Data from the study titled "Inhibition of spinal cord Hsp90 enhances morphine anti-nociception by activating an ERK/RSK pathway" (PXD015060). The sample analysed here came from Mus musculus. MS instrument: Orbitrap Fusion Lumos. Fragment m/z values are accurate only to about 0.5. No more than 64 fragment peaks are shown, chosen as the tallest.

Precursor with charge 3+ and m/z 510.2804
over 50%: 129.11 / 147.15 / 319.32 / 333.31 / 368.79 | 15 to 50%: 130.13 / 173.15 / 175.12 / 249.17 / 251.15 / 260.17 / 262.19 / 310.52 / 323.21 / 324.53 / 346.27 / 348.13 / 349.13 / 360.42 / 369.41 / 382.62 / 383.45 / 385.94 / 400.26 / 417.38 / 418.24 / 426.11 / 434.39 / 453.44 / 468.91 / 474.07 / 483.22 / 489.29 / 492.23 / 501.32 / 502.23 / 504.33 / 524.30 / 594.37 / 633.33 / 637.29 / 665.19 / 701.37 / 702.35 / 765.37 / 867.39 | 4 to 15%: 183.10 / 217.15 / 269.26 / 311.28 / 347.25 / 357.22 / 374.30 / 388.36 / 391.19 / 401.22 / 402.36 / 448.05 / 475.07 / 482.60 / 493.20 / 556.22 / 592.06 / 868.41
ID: RKDQHVSIM[Oxidation]ASLK, 99%
PTMs: oxidation on M9
Source protein: Microtubule-associated protein 6 (Map6, Q7TSJ2)
Residues: 738-750
Species: Mus musculus
Residues whose order the peaks leave open: R1-D3, S7-A10
Matched peaks:
129.11  a(1)+ or y(1)-H2O+
147.15  y(1)+
260.17  y(2)+
333.31  b(5)++
382.62  b(6)++
400.26  b(3)+
401.22  b(3)+ 13C
501.32  y(9)++
592.06  b(10)++
765.37  y(7)+